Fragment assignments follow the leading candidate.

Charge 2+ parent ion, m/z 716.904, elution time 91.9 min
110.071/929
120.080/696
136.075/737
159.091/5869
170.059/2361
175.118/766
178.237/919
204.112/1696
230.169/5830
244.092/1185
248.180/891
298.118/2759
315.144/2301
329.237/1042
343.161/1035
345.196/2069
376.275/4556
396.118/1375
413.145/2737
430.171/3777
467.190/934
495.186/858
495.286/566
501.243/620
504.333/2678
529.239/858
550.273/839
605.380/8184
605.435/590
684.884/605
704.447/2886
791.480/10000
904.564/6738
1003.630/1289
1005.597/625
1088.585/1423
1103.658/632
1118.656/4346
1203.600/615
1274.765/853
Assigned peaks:
- y1 +K[TMT6plex], 376.275
- y2 +Q, 504.333
- y3 +T, 605.380
- y4 +V, 704.447
- y5 +S, 791.480
- y6 +L, 904.564
- y7 +V, 1003.630
- y8 +D, 1118.656
- b2 +WQ, 315.144
- b3 +D, 430.171
- b4 +V, 529.239
- b2-NH3, 298.118
- b3-NH3, 413.145
- a4, 501.243
- int. QD, 244.092
- int. QDV, 343.161
- imm. W, 159.091
- cleaved tag, 230.169
Sequence: WQDVLSVTQK[TMT6plex]
P(correct): 99%
Modifications: a TMT 6/10/11-plex tag on K10 | Share of listed intensity explained: 75% | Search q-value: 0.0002 | Protein: Tetratricopeptide repeat protein 38 (TTC38, A0ABI8A2Z4) | Residues: 287-296 | Precursor neutral mass: 1431.793 Da | Residues whose order the peaks leave open: W1-Q2

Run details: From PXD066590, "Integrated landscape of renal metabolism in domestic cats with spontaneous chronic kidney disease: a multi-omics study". Taxonomy: Felis catus. The study profiles metabolic reprogramming in the kidneys of domestic cats with spontaneous chronic kidney disease, comparing healthy controls, early-stage (IRIS 1/2) and late-stage (IRIS 3/4) CKD. Renal cortex and medulla proteomes were measured with TMT 6-plex multiplexing, with pooled reference channels in every set, alongside serum metabolomics and tissue RNA-seq. Sample details: material: kidney cortex. Digestion was done with trypsin. Instrument of acquisition: Orbitrap Fusion Lumos.